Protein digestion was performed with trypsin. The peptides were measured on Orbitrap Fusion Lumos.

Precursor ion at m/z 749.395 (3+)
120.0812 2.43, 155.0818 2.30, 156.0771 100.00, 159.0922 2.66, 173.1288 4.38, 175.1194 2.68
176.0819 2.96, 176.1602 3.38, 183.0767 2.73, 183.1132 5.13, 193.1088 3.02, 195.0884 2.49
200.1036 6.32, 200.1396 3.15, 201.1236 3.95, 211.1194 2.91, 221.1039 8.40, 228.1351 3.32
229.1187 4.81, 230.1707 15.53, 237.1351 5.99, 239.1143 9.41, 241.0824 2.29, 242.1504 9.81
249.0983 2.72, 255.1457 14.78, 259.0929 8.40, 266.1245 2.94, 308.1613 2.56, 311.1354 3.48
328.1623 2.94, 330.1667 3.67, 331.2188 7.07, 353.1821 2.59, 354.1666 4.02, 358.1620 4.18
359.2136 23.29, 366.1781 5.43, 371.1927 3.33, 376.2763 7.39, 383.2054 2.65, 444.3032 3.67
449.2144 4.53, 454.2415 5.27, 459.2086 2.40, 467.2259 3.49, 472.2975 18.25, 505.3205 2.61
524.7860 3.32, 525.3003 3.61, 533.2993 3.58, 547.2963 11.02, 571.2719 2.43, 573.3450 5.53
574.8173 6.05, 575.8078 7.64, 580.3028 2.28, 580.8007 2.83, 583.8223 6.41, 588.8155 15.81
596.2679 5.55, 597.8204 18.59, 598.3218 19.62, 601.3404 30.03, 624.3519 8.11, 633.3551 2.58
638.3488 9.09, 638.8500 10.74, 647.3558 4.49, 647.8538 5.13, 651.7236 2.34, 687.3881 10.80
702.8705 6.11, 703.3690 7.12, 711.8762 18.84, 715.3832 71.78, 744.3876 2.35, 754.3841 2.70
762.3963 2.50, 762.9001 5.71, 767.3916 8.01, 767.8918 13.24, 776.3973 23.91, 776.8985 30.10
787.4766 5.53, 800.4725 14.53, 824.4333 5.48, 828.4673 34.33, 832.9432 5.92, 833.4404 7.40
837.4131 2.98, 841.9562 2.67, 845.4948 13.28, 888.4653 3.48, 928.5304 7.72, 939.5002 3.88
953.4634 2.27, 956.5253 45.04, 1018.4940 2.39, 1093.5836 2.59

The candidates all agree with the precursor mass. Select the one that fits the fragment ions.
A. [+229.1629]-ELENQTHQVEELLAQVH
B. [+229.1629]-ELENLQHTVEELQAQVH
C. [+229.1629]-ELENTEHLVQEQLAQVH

Option B.

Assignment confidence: 99%
Fragment annotation: 156.0771 is y1, 255.1457 is y2, 383.2054 is y3, 454.2415 is y4, 824.4333 is y7, 953.4634 is y8, 359.2136 is b1, 472.2975 is b2, 601.3404 is b3, 715.3832 is b4, 828.4673 is b5, 956.5253 is b6, 1093.5836 is b7, 547.2963 is b7^2, 597.8204 is b8^2, 647.3558 is b9^2, 711.8762 is b10^2, 776.3973 is b11^2, 832.9432 is b12^2, 237.1351 is y2-H2O, 366.1781 is y3-NH3, 939.5002 is b6-NH3, 588.8155 is b8-H2O^2, 638.3488 is b9-H2O^2, 702.8705 is b10-H2O^2, 703.3690 is b10-NH3^2, 767.3916 is b11-H2O^2, 767.8918 is b11-NH3^2, 331.2188 is a1, 444.3032 is a2, 573.3450 is a3, 687.3881 is a4, 800.4725 is a5, 928.5304 is a6, 173.1288 is int(TV-CO), 183.1132 is int(TV-H2O), 200.1036 is int(QA), 200.1396 is int(NL-CO), 201.1236 is int(TV), 211.1194 is int(HT-CO), 221.1039 is int(HT-H2O), 228.1351 is int(NL), 229.1187 is int(VE), 239.1143 is int(HT), 241.0824 is int(EE-H2O), 242.1504 is int(LQ), 259.0929 is int(EE), 266.1245 is int(QH), 328.1623 is int(QAQ), 330.1667 is int(TVE), 353.1821 is int(ELQ-H2O), 358.1620 is int(VEE), 371.1927 is int(ELQ), 459.2086 is int(TVEE), 467.2259 is int(HTVE), 230.1707 is cleaved tag, 598.3218 is b8^2 13C, 638.8500 is b9-H2O^2 13C, 647.8538 is b9^2 13C, 776.8985 is b11^2 13C, 833.4404 is b12^2 13C